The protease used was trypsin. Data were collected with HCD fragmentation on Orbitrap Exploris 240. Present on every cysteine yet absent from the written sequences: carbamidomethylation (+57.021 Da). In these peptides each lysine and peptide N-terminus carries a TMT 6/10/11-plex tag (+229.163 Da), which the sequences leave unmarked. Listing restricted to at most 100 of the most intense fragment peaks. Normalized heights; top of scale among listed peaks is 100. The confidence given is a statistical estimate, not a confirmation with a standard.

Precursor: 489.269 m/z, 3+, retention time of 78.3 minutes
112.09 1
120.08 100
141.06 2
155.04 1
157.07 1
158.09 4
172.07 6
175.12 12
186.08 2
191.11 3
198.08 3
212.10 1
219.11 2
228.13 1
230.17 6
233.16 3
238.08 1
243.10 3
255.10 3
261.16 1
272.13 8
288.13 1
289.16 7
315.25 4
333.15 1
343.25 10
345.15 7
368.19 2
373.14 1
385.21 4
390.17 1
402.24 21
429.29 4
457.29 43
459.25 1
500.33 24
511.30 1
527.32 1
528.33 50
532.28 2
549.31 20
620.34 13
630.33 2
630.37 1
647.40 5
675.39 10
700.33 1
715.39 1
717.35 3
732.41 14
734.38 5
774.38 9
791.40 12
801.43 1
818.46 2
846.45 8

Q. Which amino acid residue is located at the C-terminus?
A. Arginine, written R.

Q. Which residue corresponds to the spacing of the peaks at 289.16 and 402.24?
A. A difference of 113.08 is observed; it matches leucine or isoleucine (L/I), residue mass 113.08.

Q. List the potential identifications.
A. LNAFGNAFLNR (99%)

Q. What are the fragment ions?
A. 175.12: y1, 289.16: y2, 402.24: y3, 549.31: y4, 620.34: y5, 734.38: y6, 791.40: y7, 343.25: b1, 457.29: b2, 528.33: b3, 675.39: b4, 732.41: b5, 846.45: b6, 158.09: y1-NH3, 272.13: y2-NH3, 385.21: y3-NH3, 532.28: y4-NH3, 717.35: y6-NH3, 774.38: y7-NH3, 511.30: b3-NH3, 715.39: b5-NH3, 315.25: a1, 429.29: a2, 500.33: a3, 647.40: a4, 818.46: a6, 172.07: internal GN, 186.08: internal NA, 191.11: internal AF-CO, 219.11: internal AF, 228.13: internal LN, 233.16: internal FL-CO, 243.10: internal GNA, 261.16: internal FL, 333.15: internal NAF, 390.17: internal NAFG, 112.09: imm. R-NH3, 120.08: imm. F, 230.17: intact tag

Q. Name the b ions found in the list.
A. b1, b2, b3, b4, b5 and b6.

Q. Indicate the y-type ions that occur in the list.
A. y1, y2, y3, y4, y5, y6 and y7.